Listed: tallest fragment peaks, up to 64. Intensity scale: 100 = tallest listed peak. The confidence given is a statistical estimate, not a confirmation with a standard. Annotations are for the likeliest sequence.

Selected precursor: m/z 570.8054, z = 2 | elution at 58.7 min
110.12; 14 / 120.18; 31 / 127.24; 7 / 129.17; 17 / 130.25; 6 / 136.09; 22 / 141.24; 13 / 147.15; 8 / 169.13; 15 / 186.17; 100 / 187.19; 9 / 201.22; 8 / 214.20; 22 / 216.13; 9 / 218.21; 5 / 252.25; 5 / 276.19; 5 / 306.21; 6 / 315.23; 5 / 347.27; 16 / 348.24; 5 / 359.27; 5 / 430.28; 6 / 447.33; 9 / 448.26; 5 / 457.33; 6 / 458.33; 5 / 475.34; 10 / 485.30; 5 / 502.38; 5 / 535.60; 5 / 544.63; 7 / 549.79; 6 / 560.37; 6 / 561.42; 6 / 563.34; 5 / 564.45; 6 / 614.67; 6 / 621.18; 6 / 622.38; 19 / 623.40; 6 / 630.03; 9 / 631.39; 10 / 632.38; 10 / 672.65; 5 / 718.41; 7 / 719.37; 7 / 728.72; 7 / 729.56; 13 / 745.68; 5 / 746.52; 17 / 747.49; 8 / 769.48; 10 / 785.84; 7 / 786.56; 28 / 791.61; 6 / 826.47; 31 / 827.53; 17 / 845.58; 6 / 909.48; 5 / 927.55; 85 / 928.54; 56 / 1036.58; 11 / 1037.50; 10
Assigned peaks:
y1 +K: 147.15
y3 +SL: 347.27
y4 +Q: 475.34
y5 +F: 622.38
y6 +F: 769.48
y7 +G: 826.47
y8 +T: 927.55
b2 +NV: 214.20
b3 +T: 315.23
y1-H2O: 129.17
y4-H2O: 457.33
y8-H2O: 909.48
b5-NH3: 502.38
a2: 186.17
imm(F): 120.18
y5 isotope: 623.40
y7 isotope: 827.53
y8 isotope: 928.54
Leading candidate: NVTGFFQSLK
Probability correct: 0.99
Modified residues: none
Formula: C53H81N13O15
Share of listed intensity explained: 54%
Bond coverage: 7 of 9
Order taken from the database: N1-V2, S8-L9

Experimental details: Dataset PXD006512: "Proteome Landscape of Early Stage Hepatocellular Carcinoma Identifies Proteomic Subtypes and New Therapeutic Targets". Biological source: Homo sapiens. The digesting enzyme was trypsin. The spectra come from Orbitrap Fusion, and fragmentation was by HCD. Expect fragment mass errors of up to 0.5 m/z.